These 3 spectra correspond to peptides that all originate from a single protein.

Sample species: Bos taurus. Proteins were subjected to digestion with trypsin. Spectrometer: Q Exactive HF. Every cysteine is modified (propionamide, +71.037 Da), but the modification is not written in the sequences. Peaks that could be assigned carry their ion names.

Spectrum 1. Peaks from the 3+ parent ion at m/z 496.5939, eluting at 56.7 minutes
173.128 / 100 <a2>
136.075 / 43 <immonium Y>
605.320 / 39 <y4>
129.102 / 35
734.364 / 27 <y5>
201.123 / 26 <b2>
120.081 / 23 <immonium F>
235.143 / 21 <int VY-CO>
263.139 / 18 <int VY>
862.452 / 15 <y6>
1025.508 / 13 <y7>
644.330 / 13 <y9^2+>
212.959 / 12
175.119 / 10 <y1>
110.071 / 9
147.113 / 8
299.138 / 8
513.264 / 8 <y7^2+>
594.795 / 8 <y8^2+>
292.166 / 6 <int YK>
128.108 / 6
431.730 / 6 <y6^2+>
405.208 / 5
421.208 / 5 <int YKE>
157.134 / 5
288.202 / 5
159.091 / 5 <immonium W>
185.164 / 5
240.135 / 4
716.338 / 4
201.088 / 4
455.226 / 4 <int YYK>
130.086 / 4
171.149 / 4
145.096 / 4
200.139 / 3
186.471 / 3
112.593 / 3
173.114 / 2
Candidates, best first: {"SIVYYKEPFWR": "firm, 99%"}

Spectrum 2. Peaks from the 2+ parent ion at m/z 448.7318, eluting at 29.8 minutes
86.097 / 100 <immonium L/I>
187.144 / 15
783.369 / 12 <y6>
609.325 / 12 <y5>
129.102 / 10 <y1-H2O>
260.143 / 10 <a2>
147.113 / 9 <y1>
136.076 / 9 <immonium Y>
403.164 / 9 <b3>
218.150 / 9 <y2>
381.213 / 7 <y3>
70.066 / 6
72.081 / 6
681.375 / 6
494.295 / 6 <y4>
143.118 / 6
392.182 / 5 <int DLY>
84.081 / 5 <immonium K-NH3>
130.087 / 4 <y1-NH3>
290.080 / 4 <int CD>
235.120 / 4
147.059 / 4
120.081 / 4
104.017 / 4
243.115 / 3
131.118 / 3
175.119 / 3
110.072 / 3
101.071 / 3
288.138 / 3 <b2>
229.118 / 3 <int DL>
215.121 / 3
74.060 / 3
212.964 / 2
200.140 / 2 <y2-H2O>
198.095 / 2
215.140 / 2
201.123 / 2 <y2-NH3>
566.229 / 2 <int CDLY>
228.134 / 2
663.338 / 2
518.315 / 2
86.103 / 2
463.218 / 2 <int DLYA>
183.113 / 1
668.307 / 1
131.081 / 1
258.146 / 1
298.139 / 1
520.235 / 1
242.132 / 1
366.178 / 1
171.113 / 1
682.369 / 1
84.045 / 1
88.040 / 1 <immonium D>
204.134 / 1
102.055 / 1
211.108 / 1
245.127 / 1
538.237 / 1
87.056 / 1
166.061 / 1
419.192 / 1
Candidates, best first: {"LCDLYAK": "firm, 99%"}

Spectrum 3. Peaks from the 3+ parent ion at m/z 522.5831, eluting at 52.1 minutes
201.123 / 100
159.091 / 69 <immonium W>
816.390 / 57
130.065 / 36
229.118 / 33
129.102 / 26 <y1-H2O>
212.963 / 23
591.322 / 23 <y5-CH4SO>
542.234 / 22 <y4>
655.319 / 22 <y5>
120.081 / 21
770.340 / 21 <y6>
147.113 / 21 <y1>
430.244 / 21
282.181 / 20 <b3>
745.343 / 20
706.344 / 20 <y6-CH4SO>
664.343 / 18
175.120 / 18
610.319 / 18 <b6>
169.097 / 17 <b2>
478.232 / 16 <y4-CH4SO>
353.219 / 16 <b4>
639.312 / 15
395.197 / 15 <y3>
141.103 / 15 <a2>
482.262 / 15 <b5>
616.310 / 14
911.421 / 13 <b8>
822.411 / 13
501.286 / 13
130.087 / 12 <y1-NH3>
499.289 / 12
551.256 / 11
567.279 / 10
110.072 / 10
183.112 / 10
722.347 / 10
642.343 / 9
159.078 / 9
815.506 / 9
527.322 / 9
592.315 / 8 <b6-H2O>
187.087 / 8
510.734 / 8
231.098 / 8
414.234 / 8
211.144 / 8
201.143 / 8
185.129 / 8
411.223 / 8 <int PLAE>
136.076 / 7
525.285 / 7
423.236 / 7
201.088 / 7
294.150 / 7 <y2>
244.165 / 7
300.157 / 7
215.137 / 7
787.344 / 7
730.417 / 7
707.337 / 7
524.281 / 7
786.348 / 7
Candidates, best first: {"APLAEQWDLM[+15.9949]TM[+15.9949]K": "firm, 99%"}
Probable co-eluting peptide: NHEGLLLM[+15.9949]DTTFR [z=3] - y1 175.120, y3 423.236, y4 524.281, b5 551.256, y5 639.312, b6 664.343, y6 786.348

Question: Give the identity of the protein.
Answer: Amine oxidase [flavin-containing] B (MAOB, P56560).

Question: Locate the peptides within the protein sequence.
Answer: APLAEQWDLMTMK (137-149), SIVYYKEPFWR (297-307), LCDLYAK (364-370).

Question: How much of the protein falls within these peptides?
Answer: Coverage by residue: 31 of 520 (6%).